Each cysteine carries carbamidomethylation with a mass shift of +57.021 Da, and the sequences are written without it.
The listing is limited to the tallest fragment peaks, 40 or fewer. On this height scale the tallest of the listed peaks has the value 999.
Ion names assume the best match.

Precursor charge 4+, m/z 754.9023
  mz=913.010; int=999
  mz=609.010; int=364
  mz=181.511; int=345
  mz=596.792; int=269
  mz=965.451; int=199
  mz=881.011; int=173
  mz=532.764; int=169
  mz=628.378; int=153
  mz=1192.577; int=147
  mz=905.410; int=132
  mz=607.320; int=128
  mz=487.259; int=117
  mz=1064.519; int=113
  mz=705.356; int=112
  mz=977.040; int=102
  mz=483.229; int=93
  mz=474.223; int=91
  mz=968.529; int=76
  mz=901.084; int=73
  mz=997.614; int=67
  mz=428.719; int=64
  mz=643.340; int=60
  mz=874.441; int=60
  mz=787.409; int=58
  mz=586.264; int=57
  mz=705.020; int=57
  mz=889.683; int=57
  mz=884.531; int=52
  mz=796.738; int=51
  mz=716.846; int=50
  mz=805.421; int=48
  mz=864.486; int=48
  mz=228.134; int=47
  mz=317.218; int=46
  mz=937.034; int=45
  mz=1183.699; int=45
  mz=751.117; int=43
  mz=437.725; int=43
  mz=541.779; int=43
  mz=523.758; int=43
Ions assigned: 228.134 [int. VQ], 474.223 [b9-18^2], 483.229 [b9^2], 523.758 [b10-18^2], 532.764 [b10^2], 586.264 [int. PTCVQ], 596.792 [b11^2], 607.320 [b6], 609.010 [y16^3], 628.378 [y6], 787.409 [b8-18], 805.421 [b8], 864.486 [y15^2], 881.011 [y16-64^2], 884.531 [y8], 913.010 [y16^2], 965.451 [b9], 968.529 [y17-17^2], 977.040 [y17^2], 997.614 [y9], 1064.519 [b10], 1183.699 [y10], 1192.577 [b11]
Leading candidate: ALHGVEPTCVQPM[+15.9949]GLNLWIQKPVGLSR (0.90)
Modifications: oxidation on M13 | Formula: C134H218N38O37S2 | Mass error: +0.5 ppm | Neutral mass: 3015.580 Da | Order taken from the database: A1-E6, P7-T8, M13-L17, Q20-K21, P22-R27

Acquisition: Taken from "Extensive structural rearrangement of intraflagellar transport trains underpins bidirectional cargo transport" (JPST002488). Sample from Chlamydomonas reinhardtii. Recorded for this sample: strain: CC-4422 (dhc1b-3, mt+); genotype: dhc1b-3 temperature-sensitive dynein-2 heavy chain mutant; material: cilia; treatment: 34 °C for 10 hours, in situ DSSO cross-linking; medium: Tris-acetate-phosphate (TAP); extract: DSSO cross-linked peptides, size exclusion chromatography fraction; fraction: SEC A4. Digestion enzyme: trypsin. Spectra were acquired on Orbitrap Eclipse.